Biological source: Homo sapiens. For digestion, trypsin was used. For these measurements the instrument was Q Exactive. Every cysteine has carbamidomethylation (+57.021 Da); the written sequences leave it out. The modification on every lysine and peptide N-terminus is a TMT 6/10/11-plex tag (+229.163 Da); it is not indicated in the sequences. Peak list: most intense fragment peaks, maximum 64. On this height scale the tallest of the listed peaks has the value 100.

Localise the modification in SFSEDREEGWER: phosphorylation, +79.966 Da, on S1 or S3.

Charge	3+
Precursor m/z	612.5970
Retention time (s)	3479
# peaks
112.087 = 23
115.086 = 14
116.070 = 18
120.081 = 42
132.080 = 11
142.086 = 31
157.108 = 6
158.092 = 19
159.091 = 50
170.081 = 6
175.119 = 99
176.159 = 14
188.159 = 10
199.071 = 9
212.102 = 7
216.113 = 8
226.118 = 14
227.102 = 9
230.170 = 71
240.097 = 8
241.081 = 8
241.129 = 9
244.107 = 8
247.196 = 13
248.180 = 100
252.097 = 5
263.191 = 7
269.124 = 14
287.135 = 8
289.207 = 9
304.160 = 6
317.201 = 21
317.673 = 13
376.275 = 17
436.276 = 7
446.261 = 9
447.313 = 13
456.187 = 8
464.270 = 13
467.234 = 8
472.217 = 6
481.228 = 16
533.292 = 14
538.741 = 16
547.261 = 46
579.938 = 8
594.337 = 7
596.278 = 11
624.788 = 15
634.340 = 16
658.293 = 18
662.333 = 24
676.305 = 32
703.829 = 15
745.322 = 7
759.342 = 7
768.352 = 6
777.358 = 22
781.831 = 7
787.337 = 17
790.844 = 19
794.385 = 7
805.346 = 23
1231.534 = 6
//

The modification resides on S3; written in full, SFS(ph)EDREEGWER. The signal assigned to b(1) at 317.201 and b(2) at 464.270 is compatible with S3 and not with S1.

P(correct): 99%
Fragment ions: y(1) (175.119), y(2) (304.160), y(4) (547.261), y(5) (676.305), y(6) (805.346), y(7) 2+ (481.228), y(8) 2+ (538.741), b(1) (317.201), b(2) (464.270), y(1)-H2O (157.108), y(1)-NH3 (158.092), y(2)-NH3 (287.135), y(5)-H2O (658.293), y(6)-H2O (787.337), y(7)-H2O 2+ (472.217), b(2)-H2O (446.261), b(3)-H3PO4 (533.292), b(4)-H3PO4 (662.333), b(5)-H3PO4 (777.358), b(6)-H3PO4 2+ (467.234), b(8)-H3PO4 2+ (596.278), b(9)-H3PO4 2+ (624.788), a(1) (289.207), a(2) (436.276), parent-H3PO4 3+ (579.938), int GW-CO (216.113), int GW (244.107), imm. R-NH3 (112.087), imm. F (120.081), imm. W (159.091), intact tag (230.170)